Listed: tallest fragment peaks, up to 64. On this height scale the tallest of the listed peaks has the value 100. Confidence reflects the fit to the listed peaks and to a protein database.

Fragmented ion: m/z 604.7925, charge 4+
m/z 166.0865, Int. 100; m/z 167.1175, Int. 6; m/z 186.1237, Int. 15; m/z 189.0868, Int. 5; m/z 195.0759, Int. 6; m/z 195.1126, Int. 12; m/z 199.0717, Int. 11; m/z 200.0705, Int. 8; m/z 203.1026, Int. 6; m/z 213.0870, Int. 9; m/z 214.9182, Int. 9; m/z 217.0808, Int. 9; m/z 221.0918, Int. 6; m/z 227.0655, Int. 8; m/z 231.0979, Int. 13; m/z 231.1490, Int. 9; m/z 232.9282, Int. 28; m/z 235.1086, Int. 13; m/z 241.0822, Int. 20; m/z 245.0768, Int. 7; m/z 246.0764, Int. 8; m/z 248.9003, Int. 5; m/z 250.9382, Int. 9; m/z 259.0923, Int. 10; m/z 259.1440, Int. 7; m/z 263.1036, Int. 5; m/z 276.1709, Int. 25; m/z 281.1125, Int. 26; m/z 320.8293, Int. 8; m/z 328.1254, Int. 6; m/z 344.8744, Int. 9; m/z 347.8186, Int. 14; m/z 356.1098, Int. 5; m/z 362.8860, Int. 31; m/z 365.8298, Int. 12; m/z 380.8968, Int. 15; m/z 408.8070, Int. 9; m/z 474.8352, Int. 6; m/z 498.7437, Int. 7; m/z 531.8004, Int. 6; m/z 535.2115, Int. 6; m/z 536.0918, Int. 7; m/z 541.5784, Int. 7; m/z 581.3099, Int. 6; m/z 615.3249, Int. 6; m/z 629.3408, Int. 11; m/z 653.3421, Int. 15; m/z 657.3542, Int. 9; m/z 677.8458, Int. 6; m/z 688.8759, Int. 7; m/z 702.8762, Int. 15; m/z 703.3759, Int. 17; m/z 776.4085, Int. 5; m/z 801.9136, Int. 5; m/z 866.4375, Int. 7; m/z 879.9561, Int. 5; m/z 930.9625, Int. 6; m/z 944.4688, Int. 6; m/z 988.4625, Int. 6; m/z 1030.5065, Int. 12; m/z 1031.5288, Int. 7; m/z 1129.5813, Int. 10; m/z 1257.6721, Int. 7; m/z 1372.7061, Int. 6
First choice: FKGKWERPFEVKDTEEEDF (confidence 0.90)
Modified residues: none
Chemical formula: C111H158N26O35
Monoisotopic mass: 2415.1383 Da
Precursor mass error: +1.1 ppm
Matched intensity: 32%
Organism: Homo sapiens
Observed mass: 2415.141 Da
Order not fixed by the main ion series: F1-K2, G3-K4, W5-E6, R7-E10, K12-E17
Identified fragments:
y1 +F 166.0865
y2 +D 281.1125
b2 +FK 276.1709
b4++ +GK 231.1490
b6 +WE 776.4085
b10++ 653.3421
b11++ +V 702.8762
y2-H2O 263.1036
b2-NH3 259.1440
b15-NH3++ 930.9625
b11++ isotope 703.3759

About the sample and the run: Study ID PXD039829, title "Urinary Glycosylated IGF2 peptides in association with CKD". Derived from Homo sapiens. Conditions of this sample: material: urine; method: CE-MS/MS, Orbitrap Velos, positive mode, HCD. The peptides under study were measured in the absence of a protease digestion step.